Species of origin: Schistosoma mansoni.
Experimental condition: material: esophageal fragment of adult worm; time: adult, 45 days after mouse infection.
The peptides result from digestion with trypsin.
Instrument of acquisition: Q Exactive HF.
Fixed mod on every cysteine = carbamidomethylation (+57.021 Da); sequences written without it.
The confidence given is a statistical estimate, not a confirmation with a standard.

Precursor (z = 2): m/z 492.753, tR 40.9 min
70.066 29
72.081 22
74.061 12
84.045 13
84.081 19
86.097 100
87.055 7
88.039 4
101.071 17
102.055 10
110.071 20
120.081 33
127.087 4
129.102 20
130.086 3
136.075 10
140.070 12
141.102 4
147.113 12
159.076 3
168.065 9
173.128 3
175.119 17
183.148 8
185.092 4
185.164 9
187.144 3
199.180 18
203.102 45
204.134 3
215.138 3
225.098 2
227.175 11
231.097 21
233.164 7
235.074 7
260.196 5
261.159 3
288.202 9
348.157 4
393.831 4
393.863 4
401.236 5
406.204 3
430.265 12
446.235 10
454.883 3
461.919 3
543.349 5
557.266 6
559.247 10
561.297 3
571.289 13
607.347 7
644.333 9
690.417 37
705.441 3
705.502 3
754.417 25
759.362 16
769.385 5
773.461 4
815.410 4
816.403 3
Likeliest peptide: TEFISM[Oxidation]IK
Est. probability: 0.85
Competing matches: something unlisted, probability 0.15
Modifications: oxidation on M6
Molecular formula: C44H73N9O14S
Calculated monoisotopic mass: 983.4998 Da
Intensity explained: 52%
Bond coverage: 4 of 7
Protein match: Transporter (A0A3Q0KM03)
Protein's organism: Schistosoma mansoni
Measured neutral mass: 983.491 Da
What each peak is:
74.061,a(1)+
84.045,immonium E-H2O
84.081,immonium K-NH3
86.097,immonium L/I
102.055,immonium E
120.081,immonium F
129.102,y(1)-H2O+
130.086,y(1)-NH3+
147.113,y(1)+
203.102,a(2)+
231.097,b(2)+
260.196,y(2)+
348.157,int. ISM[Oxidation]
430.265,y(4)-CH4SO+
543.349,y(5)-CH4SO+
607.347,y(5)+
690.417,y(6)-CH4SO+
754.417,y(6)+